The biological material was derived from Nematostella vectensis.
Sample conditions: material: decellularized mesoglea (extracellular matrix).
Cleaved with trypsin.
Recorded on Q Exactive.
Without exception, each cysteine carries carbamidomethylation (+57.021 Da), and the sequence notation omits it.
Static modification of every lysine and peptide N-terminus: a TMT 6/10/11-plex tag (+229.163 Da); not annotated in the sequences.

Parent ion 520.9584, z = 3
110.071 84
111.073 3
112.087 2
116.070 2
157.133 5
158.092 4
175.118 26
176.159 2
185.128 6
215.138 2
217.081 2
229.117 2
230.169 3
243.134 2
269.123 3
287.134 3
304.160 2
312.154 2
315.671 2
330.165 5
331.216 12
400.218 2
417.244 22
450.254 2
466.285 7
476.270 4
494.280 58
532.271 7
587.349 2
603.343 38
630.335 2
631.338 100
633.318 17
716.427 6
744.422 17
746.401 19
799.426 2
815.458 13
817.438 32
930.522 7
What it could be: {"TYHLALTDLER": "99%"}
Mods: only the fixed ones | Elemental formula: C67[13C]4H114N17[15N]O21 | Theoretical neutral mass: 1559.8510 Da | Precursor error: +1.5 ppm | Intensity explained: 97% | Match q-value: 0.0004 | Neutral mass: 1559.853 Da | Stretches of unproven order: none
Assignments:
110.071 84 imm. H
111.073 3 imm. H isotope
112.087 2 imm. R-NH3
116.070 2 ?
157.133 5 int LA-CO
158.092 4 y1-NH3
175.118 26 y1
176.159 2 ?
185.128 6 int LA
215.138 2 int LT
217.081 2 int TD
229.117 2 int DL
230.169 3 whole tag
243.134 2 int LE
269.123 3 ?
287.134 3 y2-NH3
304.160 2 y2
312.154 2 int LTD-H2O
315.671 2 ?
330.165 5 int LTD
331.216 12 b1
400.218 2 y3-NH3
417.244 22 y3
450.254 2 ?
466.285 7 a2
476.270 4 b2-H2O
494.280 58 b2
532.271 7 y4
587.349 2 ?
603.343 38 a3
630.335 2 ?
631.338 100 b3
633.318 17 y5
716.427 6 a4
744.422 17 b4
746.401 19 y6
799.426 2 y7-H2O
815.458 13 b5
817.438 32 y7
930.522 7 y8